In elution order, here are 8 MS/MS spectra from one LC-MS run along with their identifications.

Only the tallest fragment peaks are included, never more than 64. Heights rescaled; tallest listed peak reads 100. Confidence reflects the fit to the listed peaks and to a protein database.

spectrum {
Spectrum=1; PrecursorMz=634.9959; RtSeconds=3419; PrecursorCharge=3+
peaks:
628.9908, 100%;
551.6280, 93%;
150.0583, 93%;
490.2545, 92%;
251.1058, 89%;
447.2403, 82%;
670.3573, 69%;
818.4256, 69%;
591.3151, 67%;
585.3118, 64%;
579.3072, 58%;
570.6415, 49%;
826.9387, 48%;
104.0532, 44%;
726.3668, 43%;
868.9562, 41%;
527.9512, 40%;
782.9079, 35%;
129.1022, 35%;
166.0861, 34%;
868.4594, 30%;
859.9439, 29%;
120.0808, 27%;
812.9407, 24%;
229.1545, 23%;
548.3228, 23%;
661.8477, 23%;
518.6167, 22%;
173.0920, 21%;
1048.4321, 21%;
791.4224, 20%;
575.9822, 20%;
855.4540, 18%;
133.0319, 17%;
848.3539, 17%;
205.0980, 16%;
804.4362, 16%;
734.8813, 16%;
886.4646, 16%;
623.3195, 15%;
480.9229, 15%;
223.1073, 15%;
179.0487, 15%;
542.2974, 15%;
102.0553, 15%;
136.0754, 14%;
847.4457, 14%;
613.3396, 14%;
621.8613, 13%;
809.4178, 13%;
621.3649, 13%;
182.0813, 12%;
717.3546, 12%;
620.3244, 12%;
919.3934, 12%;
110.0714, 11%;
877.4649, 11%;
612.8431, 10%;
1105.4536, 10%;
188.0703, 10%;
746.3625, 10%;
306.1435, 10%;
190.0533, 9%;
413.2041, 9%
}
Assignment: EAARIIREREDEIATM - 90%
Fragment annotation:
102.0553,a_1
104.0532,imm. M
150.0583,y_1
173.0920,a_2
251.1058,y_2
548.3228,b_9²⁺
612.8431,b_10²⁺
613.3396,b_10²⁺ isotope
628.9908,prec-H2O³⁺
661.8477,b_11-NH3²⁺
670.3573,b_11²⁺
726.3668,b_12-NH3²⁺
734.8813,b_12²⁺
782.9079,b_13-NH3²⁺
791.4224,b_13²⁺
818.4256,b_14-NH3²⁺
826.9387,b_14²⁺
868.4594,b_15-H2O²⁺
868.9562,b_15-NH3²⁺
877.4649,b_15²⁺

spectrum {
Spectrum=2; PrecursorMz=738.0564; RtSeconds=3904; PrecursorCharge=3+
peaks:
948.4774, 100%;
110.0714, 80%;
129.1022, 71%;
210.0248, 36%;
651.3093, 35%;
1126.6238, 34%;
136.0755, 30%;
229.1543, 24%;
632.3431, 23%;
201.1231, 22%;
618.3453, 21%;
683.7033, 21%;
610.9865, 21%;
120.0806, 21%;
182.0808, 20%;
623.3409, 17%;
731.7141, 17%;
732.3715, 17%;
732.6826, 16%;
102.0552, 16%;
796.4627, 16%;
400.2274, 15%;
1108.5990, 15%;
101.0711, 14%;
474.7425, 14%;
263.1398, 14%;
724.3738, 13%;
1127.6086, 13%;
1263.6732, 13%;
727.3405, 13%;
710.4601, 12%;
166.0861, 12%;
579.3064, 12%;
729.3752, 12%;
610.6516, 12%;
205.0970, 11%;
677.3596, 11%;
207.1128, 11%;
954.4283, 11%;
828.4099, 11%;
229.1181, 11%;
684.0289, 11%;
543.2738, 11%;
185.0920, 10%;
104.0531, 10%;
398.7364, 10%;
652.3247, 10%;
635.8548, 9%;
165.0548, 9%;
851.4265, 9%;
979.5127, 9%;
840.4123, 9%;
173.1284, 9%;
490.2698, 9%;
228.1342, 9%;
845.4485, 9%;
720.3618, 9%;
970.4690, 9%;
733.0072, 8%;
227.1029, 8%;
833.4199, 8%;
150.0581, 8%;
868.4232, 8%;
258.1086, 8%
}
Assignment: RVIAINEVGSSHPSLPSERY selected as M+1 - 90%
Fragment annotation:
102.0552,imm. E
110.0714,imm. H
120.0806,b_2-NH3²⁺
136.0755,imm. Y
173.1284,int SL-CO
182.0808,y_1
185.0920,int PS
201.1231,int SL
228.1342,int IN
229.1181,int EV
398.7364,b_7²⁺
474.7425,y_8²⁺
543.2738,y_9²⁺
623.3409,b_12-H2O²⁺
632.3431,b_12²⁺
651.3093,y_5
731.7141,prec-H2O³⁺
796.4627,b_7
833.4199,y_7-H2O
851.4265,y_7
948.4774,y_8
1108.5990,b_11-H2O
1126.6238,b_11
1263.6732,b_12

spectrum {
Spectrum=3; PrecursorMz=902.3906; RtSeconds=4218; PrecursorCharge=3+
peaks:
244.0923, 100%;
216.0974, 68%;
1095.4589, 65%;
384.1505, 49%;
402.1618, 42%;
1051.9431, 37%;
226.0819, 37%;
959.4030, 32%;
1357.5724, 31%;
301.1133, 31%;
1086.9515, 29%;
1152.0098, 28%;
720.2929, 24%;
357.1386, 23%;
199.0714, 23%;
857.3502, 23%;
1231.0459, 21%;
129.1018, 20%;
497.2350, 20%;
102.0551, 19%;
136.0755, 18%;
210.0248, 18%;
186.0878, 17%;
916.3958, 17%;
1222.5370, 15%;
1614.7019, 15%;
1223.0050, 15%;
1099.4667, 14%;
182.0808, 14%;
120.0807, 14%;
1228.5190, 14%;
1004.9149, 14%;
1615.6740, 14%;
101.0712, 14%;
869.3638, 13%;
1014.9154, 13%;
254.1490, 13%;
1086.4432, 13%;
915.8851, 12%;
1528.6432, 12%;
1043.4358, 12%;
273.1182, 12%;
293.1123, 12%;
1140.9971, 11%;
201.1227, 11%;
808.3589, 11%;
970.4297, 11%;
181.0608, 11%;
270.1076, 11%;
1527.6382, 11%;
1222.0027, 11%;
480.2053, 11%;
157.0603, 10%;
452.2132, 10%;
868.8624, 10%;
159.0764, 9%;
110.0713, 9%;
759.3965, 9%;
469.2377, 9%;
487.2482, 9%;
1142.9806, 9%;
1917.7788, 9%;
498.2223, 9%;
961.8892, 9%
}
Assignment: NEGTLSGQSSESGIEEELHHESGQY selected as M+1 - 99%
Fragment annotation:
101.0712,imm. Q
102.0551,imm. E
110.0713,imm. H
136.0755,imm. Y
159.0764,int GT
182.0808,y_1
186.0878,int GQ
201.1227,int LS
216.0974,a_2
226.0819,b_2-H2O
244.0923,b_2
273.1182,a_3
293.1123,y_2-NH3
301.1133,b_3
384.1505,b_4-H2O
402.1618,b_4
497.2350,b_5-H2O
498.2223,b_5-NH3
720.2929,y_6
857.3502,y_7
915.8851,y_16²⁺
959.4030,y_17²⁺
970.4297,y_8
1014.9154,y_18-NH3²⁺
1043.4358,y_19-NH3²⁺
1051.9431,y_19²⁺
1086.4432,y_20-H2O²⁺
1086.9515,y_20-NH3²⁺
1095.4589,y_20²⁺
1099.4667,y_9
1142.9806,y_21-H2O²⁺
1152.0098,y_21²⁺
1222.5370,y_23-NH3²⁺
1228.5190,y_10
1231.0459,y_23²⁺
1357.5724,y_11
1614.7019,y_14
1917.7788,y_17

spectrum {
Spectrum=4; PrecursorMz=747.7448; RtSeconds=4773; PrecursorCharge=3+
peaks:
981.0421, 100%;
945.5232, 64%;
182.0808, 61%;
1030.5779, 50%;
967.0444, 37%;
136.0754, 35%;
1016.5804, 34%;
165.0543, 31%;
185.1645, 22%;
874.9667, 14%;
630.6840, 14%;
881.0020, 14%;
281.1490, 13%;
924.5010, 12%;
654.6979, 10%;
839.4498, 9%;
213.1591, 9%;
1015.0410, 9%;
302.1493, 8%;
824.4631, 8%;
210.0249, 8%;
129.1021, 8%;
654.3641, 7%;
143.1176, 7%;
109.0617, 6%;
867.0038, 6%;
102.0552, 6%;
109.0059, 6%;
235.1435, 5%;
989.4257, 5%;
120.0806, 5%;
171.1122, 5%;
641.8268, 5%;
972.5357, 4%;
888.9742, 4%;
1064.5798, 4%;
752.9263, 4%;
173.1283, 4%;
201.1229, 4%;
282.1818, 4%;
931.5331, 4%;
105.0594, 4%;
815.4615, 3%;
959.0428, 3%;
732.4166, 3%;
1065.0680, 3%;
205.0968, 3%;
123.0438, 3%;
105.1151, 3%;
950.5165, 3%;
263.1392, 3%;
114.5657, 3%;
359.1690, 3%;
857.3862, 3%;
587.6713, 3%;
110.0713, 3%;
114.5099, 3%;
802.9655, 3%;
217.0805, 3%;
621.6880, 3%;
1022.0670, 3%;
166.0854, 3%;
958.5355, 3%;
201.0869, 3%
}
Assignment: IVEDINKRREPLPSLEAVY - 99%
Fragment annotation:
102.0552,imm. E
136.0754,imm. Y
143.1176,int AV-CO
171.1122,int AV
173.1283,int SL-CO
182.0808,y_1
185.1645,a_2
201.0869,int EA
201.1229,int SL
213.1591,b_2
263.1392,y_2-H2O
281.1490,y_2
732.4166,b_12²⁺
815.4615,b_14-H2O²⁺
824.4631,b_14²⁺
881.0020,b_15²⁺
945.5232,b_16²⁺
950.5165,y_16²⁺
972.5357,b_17-NH3²⁺
981.0421,b_17²⁺
1015.0410,y_17²⁺
1022.0670,b_18-NH3²⁺
1030.5779,b_18²⁺
1064.5798,y_18²⁺

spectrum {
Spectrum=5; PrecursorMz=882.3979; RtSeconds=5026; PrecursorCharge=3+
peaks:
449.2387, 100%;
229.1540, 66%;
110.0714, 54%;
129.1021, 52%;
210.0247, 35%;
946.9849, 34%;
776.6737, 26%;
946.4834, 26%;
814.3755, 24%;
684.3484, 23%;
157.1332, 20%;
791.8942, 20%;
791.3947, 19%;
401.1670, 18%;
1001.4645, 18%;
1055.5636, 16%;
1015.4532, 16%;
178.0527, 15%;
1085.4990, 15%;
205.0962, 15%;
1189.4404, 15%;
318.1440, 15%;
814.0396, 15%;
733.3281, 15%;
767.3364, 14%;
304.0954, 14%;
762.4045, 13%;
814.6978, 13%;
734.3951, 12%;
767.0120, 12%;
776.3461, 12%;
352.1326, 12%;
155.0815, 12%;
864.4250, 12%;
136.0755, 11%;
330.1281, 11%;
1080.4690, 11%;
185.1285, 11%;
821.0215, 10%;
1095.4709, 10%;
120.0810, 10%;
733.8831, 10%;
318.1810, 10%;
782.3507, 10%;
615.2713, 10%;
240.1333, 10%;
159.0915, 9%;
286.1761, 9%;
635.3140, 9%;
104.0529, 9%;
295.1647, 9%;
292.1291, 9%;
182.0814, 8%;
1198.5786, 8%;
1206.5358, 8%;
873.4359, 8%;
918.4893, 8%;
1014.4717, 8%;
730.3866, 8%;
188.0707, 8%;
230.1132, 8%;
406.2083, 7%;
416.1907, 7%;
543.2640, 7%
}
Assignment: ALDGKEEAEAALEKGDESADC[+57.0215]HLW selected as M+1 - 90%
Fragment annotation:
110.0714,imm. H
157.1332,a_2
159.0915,imm. W
185.1285,b_2
205.0962,y_1
318.1810,y_2
330.1281,int EEA
401.1670,y_6²⁺
543.2640,b_11²⁺
615.2713,y_4
782.3507,y_21³⁺
1014.4717,b_10
1015.4532,b_20²⁺
1080.4690,y_19²⁺
1085.4990,b_11
1095.4709,b_21²⁺
1189.4404,y_10
1198.5786,b_12

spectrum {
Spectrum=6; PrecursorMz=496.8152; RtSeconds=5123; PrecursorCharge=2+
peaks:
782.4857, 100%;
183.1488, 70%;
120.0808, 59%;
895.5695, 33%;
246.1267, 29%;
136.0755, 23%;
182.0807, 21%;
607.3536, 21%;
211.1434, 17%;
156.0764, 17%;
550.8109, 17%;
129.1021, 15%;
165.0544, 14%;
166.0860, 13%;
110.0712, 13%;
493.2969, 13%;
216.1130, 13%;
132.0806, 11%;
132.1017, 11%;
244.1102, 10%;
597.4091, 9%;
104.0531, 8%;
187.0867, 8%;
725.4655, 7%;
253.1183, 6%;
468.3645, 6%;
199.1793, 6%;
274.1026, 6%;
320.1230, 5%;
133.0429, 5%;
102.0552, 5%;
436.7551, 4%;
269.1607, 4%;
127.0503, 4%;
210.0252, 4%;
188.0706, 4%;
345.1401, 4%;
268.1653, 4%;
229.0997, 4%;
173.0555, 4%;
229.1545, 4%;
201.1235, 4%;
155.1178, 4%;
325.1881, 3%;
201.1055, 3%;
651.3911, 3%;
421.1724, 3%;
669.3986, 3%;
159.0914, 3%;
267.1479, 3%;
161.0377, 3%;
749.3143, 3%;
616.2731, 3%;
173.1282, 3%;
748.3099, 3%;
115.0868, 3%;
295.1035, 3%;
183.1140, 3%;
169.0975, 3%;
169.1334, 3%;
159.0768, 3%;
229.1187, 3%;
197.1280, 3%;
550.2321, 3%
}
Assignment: PLGGAPRLVL - 99%
Fragment annotation:
132.1017,y_1
183.1488,a_2
211.1434,b_2
268.1653,b_3
325.1881,b_4
597.4091,y_5
725.4655,y_7
782.4857,y_8
895.5695,y_9

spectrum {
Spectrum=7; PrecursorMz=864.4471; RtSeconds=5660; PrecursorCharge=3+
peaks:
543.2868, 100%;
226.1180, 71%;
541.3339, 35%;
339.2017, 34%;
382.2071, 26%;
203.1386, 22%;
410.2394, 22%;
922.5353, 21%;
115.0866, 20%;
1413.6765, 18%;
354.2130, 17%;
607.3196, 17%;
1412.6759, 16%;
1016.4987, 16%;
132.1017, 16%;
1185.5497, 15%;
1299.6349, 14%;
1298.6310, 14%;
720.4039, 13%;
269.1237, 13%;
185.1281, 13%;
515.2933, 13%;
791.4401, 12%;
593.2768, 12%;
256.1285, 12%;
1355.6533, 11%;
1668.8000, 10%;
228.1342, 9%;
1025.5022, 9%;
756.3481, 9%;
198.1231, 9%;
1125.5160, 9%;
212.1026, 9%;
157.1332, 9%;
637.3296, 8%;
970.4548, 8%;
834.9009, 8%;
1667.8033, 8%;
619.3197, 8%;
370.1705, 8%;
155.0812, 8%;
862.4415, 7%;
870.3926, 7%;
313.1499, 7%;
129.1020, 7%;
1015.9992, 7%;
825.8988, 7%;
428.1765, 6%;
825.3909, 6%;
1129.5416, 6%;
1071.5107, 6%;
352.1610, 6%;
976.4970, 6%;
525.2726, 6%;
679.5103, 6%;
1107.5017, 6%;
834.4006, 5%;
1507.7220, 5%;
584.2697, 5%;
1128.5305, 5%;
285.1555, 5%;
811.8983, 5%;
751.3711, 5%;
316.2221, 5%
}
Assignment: KGSGGGVPGGSETGGLGGPGTPGGGLPQLAL selected as M+2 - 90%
Fragment annotation:
132.1017,y_1
155.0812,int PG
185.1281,y_2-H2O
198.1231,int PQ-CO
203.1386,y_2
212.1026,int PGG
226.1180,int PQ
228.1342,int GGL
256.1285,b_3-NH3
269.1237,int GGPG
285.1555,int GGLG
313.1499,b_4-NH3
316.2221,y_3
339.2017,int LPQ
370.1705,b_5-NH3
382.2071,int PGGGL
410.2394,int PQLA
428.1765,int PGGSE
515.2933,a_7
525.2726,b_7-H2O
541.3339,y_5
543.2868,b_7
584.2697,b_15-H2O²⁺
593.2768,b_15²⁺
825.3909,b_21-H2O²⁺
825.8988,b_21-H2O²⁺ isotope
834.4006,b_21²⁺
834.9009,b_21²⁺ isotope
922.5353,y_10
970.4548,b_12
1015.9992,b_26-H2O²⁺
1016.4987,b_26-H2O²⁺ isotope
1071.5107,b_13
1128.5305,b_14
1129.5416,b_14 isotope
1185.5497,b_15
1298.6310,b_16
1299.6349,b_16 isotope
1355.6533,b_17
1412.6759,b_18
1413.6765,b_18 isotope
1667.8033,b_21
1668.8000,b_21 isotope

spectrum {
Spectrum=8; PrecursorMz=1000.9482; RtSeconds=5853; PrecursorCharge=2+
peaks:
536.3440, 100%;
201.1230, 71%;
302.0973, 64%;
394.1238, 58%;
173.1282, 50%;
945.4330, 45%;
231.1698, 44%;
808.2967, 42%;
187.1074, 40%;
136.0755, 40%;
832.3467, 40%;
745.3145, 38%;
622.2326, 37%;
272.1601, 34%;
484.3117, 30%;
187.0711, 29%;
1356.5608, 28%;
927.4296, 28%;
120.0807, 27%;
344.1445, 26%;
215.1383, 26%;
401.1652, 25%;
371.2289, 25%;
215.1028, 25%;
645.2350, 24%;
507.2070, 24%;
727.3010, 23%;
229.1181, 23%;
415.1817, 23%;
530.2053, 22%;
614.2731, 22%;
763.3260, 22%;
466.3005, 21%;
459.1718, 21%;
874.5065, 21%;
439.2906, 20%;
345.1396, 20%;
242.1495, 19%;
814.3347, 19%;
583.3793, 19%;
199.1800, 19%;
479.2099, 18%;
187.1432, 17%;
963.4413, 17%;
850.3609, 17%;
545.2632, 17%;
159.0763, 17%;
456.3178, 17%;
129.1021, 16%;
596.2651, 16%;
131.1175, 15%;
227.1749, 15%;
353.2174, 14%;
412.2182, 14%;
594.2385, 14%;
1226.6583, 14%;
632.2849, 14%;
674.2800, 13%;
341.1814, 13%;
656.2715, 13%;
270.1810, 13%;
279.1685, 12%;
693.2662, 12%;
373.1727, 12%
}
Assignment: TVASADSMSIYDDIDADVL - 99%
Fragment annotation:
136.0755,imm. Y
173.1282,a_2
201.1230,b_2
231.1698,y_2
272.1601,b_3
302.0973,int DAD
341.1814,b_4-H2O
344.1445,int DDI
345.1396,int ASAD
394.1238,int YDD
401.1652,int DADV
412.2182,b_5-H2O
415.1817,int DIDA
459.1718,int DDID
479.2099,int SIYD
507.2070,int IYDD
614.2731,b_7-H2O
632.2849,b_7
745.3145,b_8-H2O
763.3260,b_8
832.3467,b_9-H2O
850.3609,b_9
945.4330,b_10-H2O
963.4413,b_10
1356.5608,b_13

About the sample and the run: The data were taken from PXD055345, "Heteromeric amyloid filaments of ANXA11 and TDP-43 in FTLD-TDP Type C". The sample derives from Homo sapiens. The sample: material: prefrontal cortex, sarkosyl-insoluble filament extract; clinical group: FTLD-TDP type C; extract: sarkosyl-insoluble, chymotrypsin digest; fraction: 1. enzyme=chymotrypsin. The peptide ions were fragmented by HCD; the mass spectrometer was Q Exactive Plus.